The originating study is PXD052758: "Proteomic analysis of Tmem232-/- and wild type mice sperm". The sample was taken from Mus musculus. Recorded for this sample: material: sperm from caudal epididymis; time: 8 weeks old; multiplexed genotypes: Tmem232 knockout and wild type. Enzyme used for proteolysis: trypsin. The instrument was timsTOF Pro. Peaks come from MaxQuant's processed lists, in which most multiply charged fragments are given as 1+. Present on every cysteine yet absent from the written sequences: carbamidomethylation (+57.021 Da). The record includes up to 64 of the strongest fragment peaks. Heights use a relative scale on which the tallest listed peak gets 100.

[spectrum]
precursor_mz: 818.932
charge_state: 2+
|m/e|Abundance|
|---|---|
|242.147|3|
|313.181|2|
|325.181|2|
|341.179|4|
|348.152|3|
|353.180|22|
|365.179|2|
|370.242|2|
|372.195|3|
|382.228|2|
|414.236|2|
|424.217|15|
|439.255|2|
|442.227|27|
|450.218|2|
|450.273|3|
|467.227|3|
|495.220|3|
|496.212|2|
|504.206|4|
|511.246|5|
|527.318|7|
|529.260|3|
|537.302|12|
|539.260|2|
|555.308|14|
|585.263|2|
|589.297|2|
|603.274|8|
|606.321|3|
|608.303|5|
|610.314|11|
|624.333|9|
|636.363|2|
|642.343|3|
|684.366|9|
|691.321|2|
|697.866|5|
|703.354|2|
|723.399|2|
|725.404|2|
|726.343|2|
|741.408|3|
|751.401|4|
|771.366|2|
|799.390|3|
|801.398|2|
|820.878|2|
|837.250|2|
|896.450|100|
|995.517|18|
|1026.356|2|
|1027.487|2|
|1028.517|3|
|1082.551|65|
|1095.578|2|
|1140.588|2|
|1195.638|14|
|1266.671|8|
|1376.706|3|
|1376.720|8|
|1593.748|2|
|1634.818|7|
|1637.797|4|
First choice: ELQAISVPDFSGVFK 99%
Modifications: none
Matched intensity: 76%
Bonds covered: 10 of 14
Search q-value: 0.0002
Protein: Bactericidal permeability-increasing protein (Bpi, Q67E05)
Protein positions: 55-69
Species: Mus musculus
Observed mass: 1635.849 Da
Order not fixed by the main ion series: E1-L2, G12-K15
Matched peaks:
242.15	internal LQ
353.18	b3-H2O
414.24	a4
424.22	b4-H2O
442.23	b4
450.27	y4
504.21	internal PDFSG
527.32	a5
537.30	y5
555.31	b5
603.27	internal PDFSGV
624.33	b6-H2O
642.34	b6
684.37	y6
697.87	y13²⁺
723.40	b7-H2O
741.41	b7
799.39	y7
896.45	y8
995.52	y9
1082.55	y10
1195.64	y11
1266.67	y12
1376.72	y13-H2O